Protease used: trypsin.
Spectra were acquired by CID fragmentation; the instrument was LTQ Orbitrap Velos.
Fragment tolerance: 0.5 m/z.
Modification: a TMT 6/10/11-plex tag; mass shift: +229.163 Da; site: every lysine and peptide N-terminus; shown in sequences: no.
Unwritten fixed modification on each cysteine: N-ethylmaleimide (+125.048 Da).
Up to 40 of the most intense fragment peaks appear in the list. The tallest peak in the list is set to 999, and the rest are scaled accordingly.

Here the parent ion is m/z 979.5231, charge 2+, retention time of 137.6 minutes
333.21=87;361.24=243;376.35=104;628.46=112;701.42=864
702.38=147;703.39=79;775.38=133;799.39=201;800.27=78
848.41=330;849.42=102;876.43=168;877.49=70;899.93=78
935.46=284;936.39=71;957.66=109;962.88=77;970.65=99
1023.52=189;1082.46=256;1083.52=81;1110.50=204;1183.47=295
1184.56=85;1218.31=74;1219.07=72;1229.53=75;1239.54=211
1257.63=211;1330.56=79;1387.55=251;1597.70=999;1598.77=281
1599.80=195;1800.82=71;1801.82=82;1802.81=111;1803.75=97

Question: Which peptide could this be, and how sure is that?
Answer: MPLGFTFSFPCK, probability 0.99

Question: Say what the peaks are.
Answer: {"333.21": "a1", "361.24": "b1", "376.35": "y1", "628.46": "b4", "701.42": "y3", "702.38": "y3 isotope", "775.38": "b5", "799.39": "y11++", "848.41": "y4", "849.42": "y4 isotope", "876.43": "b6", "877.49": "b6 isotope", "935.46": "y5", "936.39": "y5 isotope", "970.65": "precursor-H2O++", "1023.52": "b7", "1082.46": "y6", "1083.52": "y6 isotope", "1110.50": "b8", "1183.47": "y7", "1184.56": "y7 isotope", "1229.53": "a9", "1239.54": "b9-H2O", "1257.63": "b9", "1330.56": "y8", "1387.55": "y9", "1597.70": "y11", "1598.77": "y11 isotope"}

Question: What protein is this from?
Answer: Hexokinase-1 (Hk1, P17710), residues 652 to 663.

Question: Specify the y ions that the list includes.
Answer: y1, y3, y4, y5, y6, y7, y8, y9 and y11.